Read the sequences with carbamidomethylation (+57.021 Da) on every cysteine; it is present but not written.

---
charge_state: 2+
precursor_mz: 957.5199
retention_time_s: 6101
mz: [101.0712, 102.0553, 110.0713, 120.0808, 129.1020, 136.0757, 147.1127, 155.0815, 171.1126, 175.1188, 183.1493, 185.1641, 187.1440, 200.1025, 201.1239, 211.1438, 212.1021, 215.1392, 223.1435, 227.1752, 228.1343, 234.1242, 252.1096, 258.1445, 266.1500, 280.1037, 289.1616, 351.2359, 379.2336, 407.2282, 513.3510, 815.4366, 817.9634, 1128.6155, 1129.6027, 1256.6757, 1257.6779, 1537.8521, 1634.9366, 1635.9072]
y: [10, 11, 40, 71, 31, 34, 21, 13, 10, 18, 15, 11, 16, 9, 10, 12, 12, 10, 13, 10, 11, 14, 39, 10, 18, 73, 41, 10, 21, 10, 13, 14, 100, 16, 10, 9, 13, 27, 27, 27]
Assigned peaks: 175.1188 -> y1 +R, 289.1616 -> y2 +N, 815.4366 -> y7, 817.9634 -> y15^2, 280.1037 -> b3 +[Formyl]-GGH, 252.1096 -> a3, 201.1239 -> internal SL, 227.1752 -> internal LI, 228.1343 -> internal IN, 266.1500 -> internal PPA, 379.2336 -> internal PPAI, 101.0712 -> imm Q, 110.0713 -> imm H
Call: [Formyl]-GGHPPAIQSLINLLADNR (prob. 30%)

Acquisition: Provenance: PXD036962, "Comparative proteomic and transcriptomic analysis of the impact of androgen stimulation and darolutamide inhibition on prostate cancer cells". The sample was sourced from Homo sapiens. Conditions of this sample: strain: VCaP; material: prostate cancer cell line. The proteins had been digested by trypsin. Mass spectrometer: Q Exactive Plus. Fragmentation method: HCD.